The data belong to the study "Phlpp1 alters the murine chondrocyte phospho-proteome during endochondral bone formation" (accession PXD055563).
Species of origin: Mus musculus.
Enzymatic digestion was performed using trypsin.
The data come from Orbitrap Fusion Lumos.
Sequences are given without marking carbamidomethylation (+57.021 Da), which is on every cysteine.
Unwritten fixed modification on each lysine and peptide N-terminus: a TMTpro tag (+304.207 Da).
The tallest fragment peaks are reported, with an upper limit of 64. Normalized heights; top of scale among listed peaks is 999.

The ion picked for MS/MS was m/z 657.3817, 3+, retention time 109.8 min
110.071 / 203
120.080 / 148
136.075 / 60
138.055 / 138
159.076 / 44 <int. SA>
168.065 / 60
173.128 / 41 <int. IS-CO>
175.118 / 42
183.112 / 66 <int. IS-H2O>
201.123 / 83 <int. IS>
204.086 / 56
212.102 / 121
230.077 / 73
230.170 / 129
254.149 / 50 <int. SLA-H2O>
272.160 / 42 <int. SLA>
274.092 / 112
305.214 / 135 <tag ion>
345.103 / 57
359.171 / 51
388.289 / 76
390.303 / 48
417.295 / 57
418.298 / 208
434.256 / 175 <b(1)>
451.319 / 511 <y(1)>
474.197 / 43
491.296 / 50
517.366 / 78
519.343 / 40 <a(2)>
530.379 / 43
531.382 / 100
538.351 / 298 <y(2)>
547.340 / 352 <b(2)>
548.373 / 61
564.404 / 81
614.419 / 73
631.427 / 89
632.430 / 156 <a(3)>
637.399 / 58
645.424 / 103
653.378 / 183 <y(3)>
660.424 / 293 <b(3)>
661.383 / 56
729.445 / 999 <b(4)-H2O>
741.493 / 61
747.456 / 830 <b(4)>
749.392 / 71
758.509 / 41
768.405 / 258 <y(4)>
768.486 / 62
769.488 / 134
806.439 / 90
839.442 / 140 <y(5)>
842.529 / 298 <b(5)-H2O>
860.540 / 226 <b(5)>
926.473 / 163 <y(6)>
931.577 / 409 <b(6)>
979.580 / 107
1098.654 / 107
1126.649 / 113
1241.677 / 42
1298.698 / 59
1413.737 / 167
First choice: ELISLALSADDSK
Estimated confidence: secure, 99%
Formula: C74[13C]14H150N16[15N]4O29 | Theoretical neutral mass: 1969.1229 Da | Mass error: +0.2 ppm | Matched intensity: 62%